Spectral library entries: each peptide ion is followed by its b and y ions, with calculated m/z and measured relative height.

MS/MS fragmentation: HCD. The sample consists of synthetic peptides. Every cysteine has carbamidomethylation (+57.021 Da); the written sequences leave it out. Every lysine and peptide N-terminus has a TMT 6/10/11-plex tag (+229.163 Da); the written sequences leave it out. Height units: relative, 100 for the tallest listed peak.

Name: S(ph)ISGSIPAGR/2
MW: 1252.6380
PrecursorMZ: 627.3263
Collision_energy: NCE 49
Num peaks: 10
175.1190 100 y(1)
232.1404 20 y(2)
303.1775 8 y(3)
397.1686 16 b(1)
400.2303 96 y(4)
513.3143 12 y(5)
600.3464 9 y(6)
657.3679 16 y(7)
744.3999 25 y(8)
857.4839 8 y(9)

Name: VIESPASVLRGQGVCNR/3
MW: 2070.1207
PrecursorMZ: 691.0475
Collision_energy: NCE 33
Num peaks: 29
175.1190 71 y(1)
225.0999 2 y(3)(2+)
289.1619 13 y(2)
329.2386 77 b(1)
442.3227 35 b(2)
449.1925 12 y(3)
473.7354 5 y(8)(2+)
548.2609 5 y(4)
571.3653 63 b(3)
579.8116 4 y(10)(2+)
605.2824 25 y(5)
623.3277 5 y(11)(2+)
641.3900 22 b(10)(2+)
658.3973 100 b(4)
707.3726 21 y(13)(2+)
733.3410 10 y(6)
733.9301 5 b(12)(2+)
750.8886 45 y(14)(2+)
762.4408 24 b(13)(2+)
790.3624 68 y(7)
811.9750 16 b(14)(2+)
815.4099 21 y(15)(2+)
826.4872 25 b(6)
871.9520 55 y(16)(2+)
891.9903 8 b(15)(2+)
913.5192 36 b(7)
949.0118 33 b(16)(2+)
1012.5876 13 b(8)
1742.8966 4 y(16)

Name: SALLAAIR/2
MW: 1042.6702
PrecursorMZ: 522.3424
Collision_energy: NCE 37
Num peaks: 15
175.1190 94 y(1)
272.1843 1 y(5)(2+)
288.2030 5 y(2)
317.2022 17 b(1)
359.2401 6 y(3)
388.2393 21 b(2)
430.2773 8 y(4)
501.3234 49 b(3)
543.3613 11 y(5)
614.4075 66 b(4)
656.4454 12 y(6)
685.4446 89 b(5)
727.4825 20 y(7)
756.4817 100 b(6)
869.5658 17 b(7)

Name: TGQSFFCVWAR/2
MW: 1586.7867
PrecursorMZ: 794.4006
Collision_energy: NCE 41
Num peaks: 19
175.1190 100 y(1)
246.1561 20 y(2)
331.2179 33 b(1)
388.2393 23 b(2)
432.2354 39 y(3)
516.2979 39 b(3)
531.3038 18 y(4)
603.3300 66 b(4)
691.3344 16 y(5)
750.3984 80 b(5)
838.4028 12 y(6)
897.4668 57 b(6)
985.4713 11 y(7)
1057.4974 50 b(7)
1072.5033 18 y(8)
1200.5619 4 y(9)
1257.5834 23 y(10)
1342.6451 3 b(9)
1413.6823 10 b(10)

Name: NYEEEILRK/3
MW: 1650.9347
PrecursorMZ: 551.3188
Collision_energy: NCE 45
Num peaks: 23
266.6920 5 y(2)(2+)
323.2341 5 y(3)(2+)
344.2131 77 b(1)
376.2757 100 y(1)
379.7761 22 y(4)(2+)
444.2974 18 y(5)(2+)
507.2765 62 b(2)
508.8187 12 y(6)(2+)
532.3768 2 y(2)
573.3400 5 y(7)(2+)
636.3190 85 b(3)
638.8404 2 b(8)(2+)
645.4609 5 y(3)
654.8717 10 y(8)(2+)
758.5450 5 y(4)
765.3616 80 b(4)
887.5876 2 y(5)
894.4042 80 b(5)
1007.4883 12 b(6)
1016.6302 5 y(6)
1120.5724 8 b(7)
1145.6727 5 y(7)
1308.7361 5 y(8)

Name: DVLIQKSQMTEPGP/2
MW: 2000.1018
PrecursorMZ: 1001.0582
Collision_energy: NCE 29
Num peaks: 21
116.0706 2 y(1)
173.0921 6 y(2)
270.1448 23 y(3)
345.1971 6 b(1)
444.2656 4 b(2)
557.3496 6 b(3)
621.8947 2 b(7)(2+)
670.4337 5 b(4)
685.9240 5 b(8)(2+)
751.4443 11 b(9)(2+)
798.4922 2 b(5)
801.9681 11 b(10)(2+)
866.4894 100 b(11)(2+)
915.0158 6 b(12)(2+)
943.5265 15 b(13)(2+)
1155.7501 2 b(6)
1331.6826 2 y(10)
1444.7667 2 y(11)
1501.8812 2 b(9)
1602.9290 2 b(10)
1731.9716 6 b(11)

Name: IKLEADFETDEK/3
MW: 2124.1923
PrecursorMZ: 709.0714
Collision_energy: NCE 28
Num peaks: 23
343.2543 4 b(1)
350.7597 5 b(2)(2+)
361.2001 1 y(4)(2+)
376.2757 13 y(1)
407.3018 7 b(3)(2+)
471.8231 30 b(4)(2+)
505.3183 28 y(2)
507.3416 10 b(5)(2+)
564.8551 100 b(6)(2+)
620.3453 13 y(3)
638.3893 19 b(7)(2+)
700.5121 1 b(2)
702.9106 48 b(8)(2+)
721.3929 25 y(4)
753.4344 10 b(9)(2+)
810.9479 27 b(10)(2+)
850.4355 9 y(5)
875.4692 5 b(11)(2+)
891.9799 4 y(11)(2+)
942.6389 1 b(4)
997.5040 16 y(6)
1128.7029 2 b(6)
1183.5680 3 y(8)

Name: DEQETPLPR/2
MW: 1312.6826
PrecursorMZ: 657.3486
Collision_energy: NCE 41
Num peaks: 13
175.1190 32 y(1)
272.1717 43 y(2)
345.1971 45 b(1)
474.2397 42 b(2)
482.3085 37 y(4)
583.3562 39 y(5)
602.2983 72 b(3)
731.3409 100 b(4)
832.3886 87 b(5)
840.4574 15 y(7)
929.4413 13 b(6)
969.5000 47 y(8)
1042.5254 12 b(7)

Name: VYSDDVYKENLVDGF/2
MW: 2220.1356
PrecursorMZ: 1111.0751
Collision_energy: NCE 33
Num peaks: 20
329.2386 32 b(1)
492.3019 13 b(2)
579.3340 3 b(3)
694.3609 28 b(4)
714.8924 16 b(8)(2+)
779.4137 26 b(9)(2+)
809.3879 39 b(5)
836.4351 83 b(10)(2+)
892.9772 59 b(11)(2+)
908.4563 11 b(6)
942.5114 37 b(12)(2+)
1000.0248 100 b(13)(2+)
1028.5356 12 b(14)(2+)
1071.5197 4 b(7)
1150.6306 8 y(8)
1313.6938 7 y(9)
1412.7623 9 y(10)
1428.7775 3 b(8)
1527.7892 4 y(11)
1892.9115 3 y(14)

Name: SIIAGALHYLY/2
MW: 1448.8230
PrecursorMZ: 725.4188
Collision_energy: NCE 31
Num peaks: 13
295.1652 1 y(2)
430.2863 2 b(2)
458.2286 1 y(3)
496.8082 100 b(8)(2+)
543.3704 4 b(3)
578.3398 52 b(9)(2+)
595.2875 5 y(4)
614.4075 4 b(4)
634.8818 19 b(10)(2+)
671.4290 8 b(5)
742.4661 41 b(6)
855.5501 94 b(7)
992.6090 5 b(8)

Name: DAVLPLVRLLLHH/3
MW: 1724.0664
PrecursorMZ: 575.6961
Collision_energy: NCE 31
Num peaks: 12
156.0768 62 y(1)
293.1357 3 y(2)
345.1971 2 b(1)
406.2197 2 y(3)
416.2343 1 b(2)
515.3027 5 b(3)
549.3508 2 y(9)(2+)
603.8922 1 b(9)(2+)
628.3867 6 b(4)
660.4343 9 b(10)(2+)
716.9763 25 b(11)(2+)
785.5057 100 b(12)(2+)

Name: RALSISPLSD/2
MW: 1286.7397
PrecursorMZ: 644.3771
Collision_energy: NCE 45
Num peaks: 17
134.0448 42 y(1)
221.0768 73 y(2)
334.1609 8 y(3)
385.7579 36 b(5)(2+)
386.2713 56 b(1)
429.2740 91 b(6)(2+)
431.2137 14 y(4)
457.3084 17 b(2)
477.8003 66 b(7)(2+)
518.2457 3 y(5)
534.3423 6 b(8)(2+)
570.3925 22 b(3)
657.4245 100 b(4)
770.5086 36 b(5)
857.5406 66 b(6)
954.5934 5 b(7)
1067.6775 2 b(8)

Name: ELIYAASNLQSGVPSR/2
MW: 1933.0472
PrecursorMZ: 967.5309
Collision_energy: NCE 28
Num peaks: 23
175.1190 8 y(1)
359.2037 100 y(3)
458.2722 5 y(4)
472.2969 67 b(2)
515.2936 7 y(5)
585.3809 96 b(3)
602.3256 15 y(6)
730.3842 12 y(7)
748.4443 43 b(4)
819.4814 38 b(5)
843.4683 6 y(8)
890.5185 25 b(6)
957.5112 8 y(9)
977.5505 14 b(7)
1044.5432 23 y(10)
1091.5934 7 b(8)
1115.5803 28 y(11)
1186.6174 44 y(12)
1204.6775 11 b(9)
1332.7361 8 b(10)
1349.6808 75 y(13)
1462.7649 31 y(14)
1575.8580 45 b(13)

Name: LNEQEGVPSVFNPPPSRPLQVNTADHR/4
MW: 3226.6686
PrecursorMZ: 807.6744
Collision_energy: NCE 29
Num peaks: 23
175.1190 18 y(1)
312.1779 83 y(2)
343.2543 5 b(1)
457.2972 6 b(2)
529.9498 8 y(14)(3+)
562.3008 11 y(15)(3+)
586.3398 10 b(3)
697.3684 2 y(12)(2+)
714.3984 14 b(4)
743.7223 2 y(20)(3+)
745.8948 12 y(13)(2+)
794.4211 33 y(14)(2+)
842.9475 100 y(15)(2+)
843.4410 88 b(5)
899.9690 25 y(16)(2+)
900.4624 98 b(6)
973.5032 23 y(17)(2+)
999.5308 99 b(7)
1066.5535 4 y(19)(2+)
1115.0798 37 y(20)(2+)
1150.5963 5 y(10)
1183.6156 6 b(9)
1282.6841 7 b(10)